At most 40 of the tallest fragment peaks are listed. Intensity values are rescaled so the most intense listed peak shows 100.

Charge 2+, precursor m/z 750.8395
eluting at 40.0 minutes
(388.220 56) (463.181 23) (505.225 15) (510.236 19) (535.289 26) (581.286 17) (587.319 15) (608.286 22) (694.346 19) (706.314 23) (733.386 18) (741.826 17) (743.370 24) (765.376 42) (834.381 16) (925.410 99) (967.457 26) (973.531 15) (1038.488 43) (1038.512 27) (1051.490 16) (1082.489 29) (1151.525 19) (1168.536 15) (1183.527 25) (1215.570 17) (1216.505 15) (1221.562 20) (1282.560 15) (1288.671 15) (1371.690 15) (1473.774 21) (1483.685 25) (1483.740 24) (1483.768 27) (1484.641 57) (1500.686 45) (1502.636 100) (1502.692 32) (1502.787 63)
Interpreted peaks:
388.22  y4
535.29  y5 +F
765.38  y7 +TQ[Deamidated]
925.41  y8 +C[Carbamidomethyl]
1038.49  y9 +L
1282.56  y11 +DE
463.18  b4
741.83  p-18^2+
Candidates, best first:
1. FADELC[Carbamidomethyl]TQ[Deamidated]FPGSK: firm, 98%
Molecular formula: C66H97N15O23S | Calculated mass: 1499.6602 Da | Intensity explained: 28% | Taxon: Chryseobacterium nematophagum | Order taken from the database: F1-A2, D3-E4, T7-Q8, P10-K13

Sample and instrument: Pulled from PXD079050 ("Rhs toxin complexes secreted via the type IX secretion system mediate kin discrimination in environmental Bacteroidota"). Biological source: Chryseobacterium nematophagum. Experimental condition: material: culture supernatant (secreted proteins); genotype: wild type; time: overnight culture; extract: TCA precipitation. Cleaved with trypsin. MS/MS acquired on timsTOF HT.